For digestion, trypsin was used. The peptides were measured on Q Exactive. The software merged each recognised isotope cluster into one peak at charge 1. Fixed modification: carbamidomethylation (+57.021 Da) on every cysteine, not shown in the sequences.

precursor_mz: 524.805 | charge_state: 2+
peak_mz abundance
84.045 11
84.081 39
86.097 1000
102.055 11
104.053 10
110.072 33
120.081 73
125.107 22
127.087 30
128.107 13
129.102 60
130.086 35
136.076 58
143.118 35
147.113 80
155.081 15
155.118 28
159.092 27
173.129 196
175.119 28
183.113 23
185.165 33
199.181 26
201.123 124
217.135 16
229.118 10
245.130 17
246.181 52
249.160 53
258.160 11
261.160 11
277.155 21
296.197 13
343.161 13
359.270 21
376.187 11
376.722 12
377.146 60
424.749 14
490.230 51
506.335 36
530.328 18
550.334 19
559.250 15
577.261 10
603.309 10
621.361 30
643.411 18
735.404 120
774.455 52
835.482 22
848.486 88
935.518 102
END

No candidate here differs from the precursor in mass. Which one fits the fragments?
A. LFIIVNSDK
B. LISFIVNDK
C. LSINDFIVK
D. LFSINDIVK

C, that is, LSINDFIVK. Matched b and y ions per candidate: 3 for A, 4 for B, 10 for C and 5 for D.

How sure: 99%
Peaks accounted for:
- 86.097: imm. L/I
- 173.129: a2
- 201.123: b2
- 735.404: y6
- 935.518: y8
- 848.486: y7
- 147.113: y1
- 120.081: imm. F
- 129.102: y1-H2O
- 377.146: int(NDF)
- 246.181: y2
- 490.230: int(INDF)
- 84.081: imm. K-NH3
- 506.335: y4
- 130.086: y1-NH3
- 621.361: y5
- 183.113: b2-H2O
- 359.270: y3
- 424.749: y7^2+
- 296.197: b3-H2O
- 343.161: int(IND)
- 261.160: int(FI)
- 376.187: int(DFI)